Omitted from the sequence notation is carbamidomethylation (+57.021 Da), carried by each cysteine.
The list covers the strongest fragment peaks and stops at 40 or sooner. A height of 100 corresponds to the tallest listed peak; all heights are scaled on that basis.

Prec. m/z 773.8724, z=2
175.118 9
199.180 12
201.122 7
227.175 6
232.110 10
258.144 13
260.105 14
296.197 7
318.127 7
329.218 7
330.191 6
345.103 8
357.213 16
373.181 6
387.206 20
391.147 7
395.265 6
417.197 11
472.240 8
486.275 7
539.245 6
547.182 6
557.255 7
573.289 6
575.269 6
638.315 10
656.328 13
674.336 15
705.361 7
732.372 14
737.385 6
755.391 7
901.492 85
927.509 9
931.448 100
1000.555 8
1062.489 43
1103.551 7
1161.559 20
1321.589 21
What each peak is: 175.12 (y_1), 705.36 (y_6), 901.49 (y_8), 1000.56 (y_9), 547.18 (b_5)
Peptide: AMDNDVPVCVLSAR - high, 90%
Chemical formula: C63H107N19O22S2
Calculated mass: 1545.7279 Da
Precursor mass error: +1.5 ppm
Matched intensity: 20%
Protein: Transcriptional regulatory protein PrrA (prrA, P9WGM1)
Protein positions: 75-88
Neutral mass: 1545.730 Da
Probably co-isolated: LICVMPENTSVER (2+), giving 227.18 (b_2), 387.21 (b_3), 486.28 (b_4), 931.45 (y_8), 1062.49 (y_9), 1321.59 (y_11)

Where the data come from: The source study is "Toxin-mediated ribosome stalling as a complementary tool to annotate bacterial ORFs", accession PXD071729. Material from Mycobacterium tuberculosis H37Rv was analysed. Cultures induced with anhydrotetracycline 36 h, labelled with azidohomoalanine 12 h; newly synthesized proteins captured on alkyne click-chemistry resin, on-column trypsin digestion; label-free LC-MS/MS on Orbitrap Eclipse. The proteins were cleaved with trypsin. MS used: Orbitrap Eclipse.